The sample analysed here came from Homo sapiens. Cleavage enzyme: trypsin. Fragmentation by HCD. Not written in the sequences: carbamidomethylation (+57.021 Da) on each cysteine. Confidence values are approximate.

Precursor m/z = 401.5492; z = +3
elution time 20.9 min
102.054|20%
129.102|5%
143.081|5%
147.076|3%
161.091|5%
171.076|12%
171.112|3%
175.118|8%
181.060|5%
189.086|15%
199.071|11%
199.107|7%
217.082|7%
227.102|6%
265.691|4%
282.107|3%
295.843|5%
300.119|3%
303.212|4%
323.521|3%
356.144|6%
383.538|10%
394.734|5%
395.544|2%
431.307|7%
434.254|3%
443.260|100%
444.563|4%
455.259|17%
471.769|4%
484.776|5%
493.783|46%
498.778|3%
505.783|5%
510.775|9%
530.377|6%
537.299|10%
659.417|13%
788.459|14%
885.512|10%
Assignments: 102.054 [a_1], 171.112 [internal-TP-CO], 175.118 [y_1], 189.086 [a_2], 199.071 [b_2-H2O], 199.107 [internal-TP], 217.082 [b_2], 227.102 [internal-PE], 265.691 [y_4²⁺], 295.843 [y_7³⁺], 300.119 [b_3-H2O], 303.212 [y_2], 356.144 [internal-PEE], 394.734 [y_6²⁺], 395.544 [parent-H2O³⁺], 431.307 [y_3], 434.254 [y_7-H2O²⁺], 443.260 [y_7²⁺], 484.776 [y_8-H2O²⁺], 493.783 [y_8²⁺], 530.377 [y_4], 537.299 [y_9²⁺], 659.417 [y_5], 788.459 [y_6], 885.512 [y_7]
Candidate: [Acetyl]-SSTPEEVKKR
Confidence: 0.99
Could also be: -
PTMs: acetylation on the N-terminus; Monoisotopic mass: 1201.6303 Da; Cleavages seen: 9 of 9; From protein: Cofilin-1 (CFL1, P23528); Position in protein: 23-32